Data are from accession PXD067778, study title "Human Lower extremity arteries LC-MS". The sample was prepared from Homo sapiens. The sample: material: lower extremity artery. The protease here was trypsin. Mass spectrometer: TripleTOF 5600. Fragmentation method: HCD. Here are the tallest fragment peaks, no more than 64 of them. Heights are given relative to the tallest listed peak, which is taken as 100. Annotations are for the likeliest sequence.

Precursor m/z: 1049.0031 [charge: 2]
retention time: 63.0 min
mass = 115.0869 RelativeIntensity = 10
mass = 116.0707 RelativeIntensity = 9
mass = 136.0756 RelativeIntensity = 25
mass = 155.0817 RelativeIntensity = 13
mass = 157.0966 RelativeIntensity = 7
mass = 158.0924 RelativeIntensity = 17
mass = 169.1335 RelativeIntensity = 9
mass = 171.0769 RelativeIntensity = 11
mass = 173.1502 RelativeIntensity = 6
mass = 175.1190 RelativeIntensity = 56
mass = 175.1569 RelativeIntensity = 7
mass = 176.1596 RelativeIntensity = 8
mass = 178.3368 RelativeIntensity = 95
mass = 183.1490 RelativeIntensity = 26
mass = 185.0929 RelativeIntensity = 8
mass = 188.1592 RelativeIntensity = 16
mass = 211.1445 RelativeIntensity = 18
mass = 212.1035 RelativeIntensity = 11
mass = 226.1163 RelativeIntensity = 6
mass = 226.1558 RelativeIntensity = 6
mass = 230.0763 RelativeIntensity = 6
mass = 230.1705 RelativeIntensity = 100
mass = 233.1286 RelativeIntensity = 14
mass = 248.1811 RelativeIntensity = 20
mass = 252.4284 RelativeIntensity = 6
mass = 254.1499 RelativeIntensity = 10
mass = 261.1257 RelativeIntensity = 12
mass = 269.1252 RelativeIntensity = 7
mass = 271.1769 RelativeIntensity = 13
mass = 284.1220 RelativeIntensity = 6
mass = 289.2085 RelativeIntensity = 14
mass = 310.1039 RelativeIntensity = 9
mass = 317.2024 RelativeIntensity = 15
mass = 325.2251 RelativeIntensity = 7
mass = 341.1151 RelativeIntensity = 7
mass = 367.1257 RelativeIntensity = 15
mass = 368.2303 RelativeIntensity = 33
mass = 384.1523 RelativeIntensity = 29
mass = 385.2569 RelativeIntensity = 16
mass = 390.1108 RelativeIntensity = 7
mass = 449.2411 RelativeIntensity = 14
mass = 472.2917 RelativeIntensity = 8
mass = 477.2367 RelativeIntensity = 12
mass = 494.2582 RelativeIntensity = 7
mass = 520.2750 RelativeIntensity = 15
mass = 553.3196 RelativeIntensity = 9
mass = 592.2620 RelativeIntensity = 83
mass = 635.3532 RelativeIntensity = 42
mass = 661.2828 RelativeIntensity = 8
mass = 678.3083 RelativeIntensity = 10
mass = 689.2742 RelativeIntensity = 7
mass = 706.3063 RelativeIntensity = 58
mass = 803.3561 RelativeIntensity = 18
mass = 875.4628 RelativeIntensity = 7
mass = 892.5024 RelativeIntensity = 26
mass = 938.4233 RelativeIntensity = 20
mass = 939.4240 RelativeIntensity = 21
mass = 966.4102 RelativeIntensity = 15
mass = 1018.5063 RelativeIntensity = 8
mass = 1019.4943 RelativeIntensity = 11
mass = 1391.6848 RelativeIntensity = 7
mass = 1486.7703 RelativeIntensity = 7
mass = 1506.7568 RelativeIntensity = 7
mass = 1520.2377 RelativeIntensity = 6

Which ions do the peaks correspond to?
175.1190 (y1); 385.2569 (y3); 472.2917 (y4); 635.3532 (y5); 1018.5063 (y9); 1391.6848 (y12); 317.2024 (b1); 477.2367 (b2); 592.2620 (b3); 706.3063 (b4); 803.3561 (b5); 966.4102 (b6); 158.0924 (y1-NH3); 271.1769 (y2-NH3); 368.2303 (y3-NH3); 689.2742 (b4-NH3); 289.2085 (a1); 449.2411 (a2); 678.3083 (a4); 938.4233 (a6); 157.0966 (internal-SP-CO); 183.1490 (internal-IP-CO); 185.0929 (internal-SP); 211.1445 (internal-IP); 212.1035 (internal-NP); 230.0763 (internal-DN); 233.1286 (internal-PY-CO); 261.1257 (internal-PY); 269.1252 (internal-PNG); 384.1523 (internal-PNGD); 390.1108 (internal-C[Carbamidomethyl]DN); 136.0756 (imm(Y)); 230.1705 (whole tag); 939.4240 (a6 isotope)

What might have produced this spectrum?
- [TMT6plex]-SC[Carbamidomethyl]DNPYIPNGDYSPLR (prob. 99%)

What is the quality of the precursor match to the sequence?
Error in ppm: +3.8 (calculated m/z 1048.9991).

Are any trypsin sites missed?
There are none.